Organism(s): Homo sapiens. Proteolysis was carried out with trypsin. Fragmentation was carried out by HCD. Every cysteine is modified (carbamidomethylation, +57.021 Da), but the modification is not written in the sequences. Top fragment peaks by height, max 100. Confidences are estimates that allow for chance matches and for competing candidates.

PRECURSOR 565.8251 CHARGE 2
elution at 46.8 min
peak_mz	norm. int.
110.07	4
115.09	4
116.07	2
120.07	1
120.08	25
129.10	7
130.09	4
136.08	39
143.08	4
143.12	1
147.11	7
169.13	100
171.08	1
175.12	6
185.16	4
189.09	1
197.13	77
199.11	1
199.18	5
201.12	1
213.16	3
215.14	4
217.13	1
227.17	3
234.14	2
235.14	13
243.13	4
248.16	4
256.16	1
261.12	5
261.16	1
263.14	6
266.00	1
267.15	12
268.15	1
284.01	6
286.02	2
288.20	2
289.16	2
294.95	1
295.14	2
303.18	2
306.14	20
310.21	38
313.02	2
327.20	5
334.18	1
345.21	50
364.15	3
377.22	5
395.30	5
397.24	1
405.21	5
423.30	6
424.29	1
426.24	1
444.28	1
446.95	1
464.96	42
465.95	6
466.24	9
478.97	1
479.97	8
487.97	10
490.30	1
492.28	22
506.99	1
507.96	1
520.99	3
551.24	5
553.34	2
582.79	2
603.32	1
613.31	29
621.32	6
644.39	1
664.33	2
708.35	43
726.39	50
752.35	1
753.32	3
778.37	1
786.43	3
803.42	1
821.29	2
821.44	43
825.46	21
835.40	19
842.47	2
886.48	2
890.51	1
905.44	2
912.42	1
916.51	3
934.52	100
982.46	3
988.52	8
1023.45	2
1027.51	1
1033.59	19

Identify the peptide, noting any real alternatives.
1) PVLLSEFPTK | 0.99

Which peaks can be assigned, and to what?
immonium F (120.08), y1-18 (129.10), y1-17 (130.09), y1 (147.11), a2 (169.13), int VL-28 (185.16), b2 (197.13), int PT (199.11), int LL-28 (199.18), int LS (201.12), int VL (213.16), int LL (227.17), y2 (248.16), b3 (310.21), y3-18 (327.20), y3 (345.21), int SEF (364.15), a4 (395.30), b4 (423.30), y4 (492.28), y5-18 (603.32), y5 (621.32), y6 (708.35), b7 (786.43), y7-18 (803.42), y7 (821.44), y8-18 (916.51), y8 (934.52), y9 (1033.59)